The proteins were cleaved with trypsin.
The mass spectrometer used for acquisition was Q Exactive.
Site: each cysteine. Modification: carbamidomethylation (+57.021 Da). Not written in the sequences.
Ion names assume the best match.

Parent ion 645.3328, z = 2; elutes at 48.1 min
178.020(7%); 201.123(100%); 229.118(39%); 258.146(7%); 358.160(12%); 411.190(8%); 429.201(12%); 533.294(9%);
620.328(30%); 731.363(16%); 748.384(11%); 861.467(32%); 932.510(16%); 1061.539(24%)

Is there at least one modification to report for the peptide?
No modification to report.

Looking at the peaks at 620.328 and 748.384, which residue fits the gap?
The difference is 128.056, which corresponds to glutamine (Q), residue mass 128.059.

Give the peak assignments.
201.123 = a2; 229.118 = b2; 258.146 = y2-H2O; 358.160 = b3; 411.190 = b4-H2O; 429.201 = b4; 533.294 = y5; 620.328 = y6; 731.363 = y7-NH3; 748.384 = y7; 861.467 = y8; 932.510 = y9; 1061.539 = y10

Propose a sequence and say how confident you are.
#1 DLEALQSSGLEK, secure

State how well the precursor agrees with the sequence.
The deviation from the calculated m/z of 645.3328 is 0.0 ppm.

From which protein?
Prominin 2 (PROM2, A0A8I3MVD2), residues 610 to 621; number of other genes with the same peptide: 6.

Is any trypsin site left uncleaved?
No missed cleavages.

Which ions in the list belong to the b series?
b2, b3 and b4.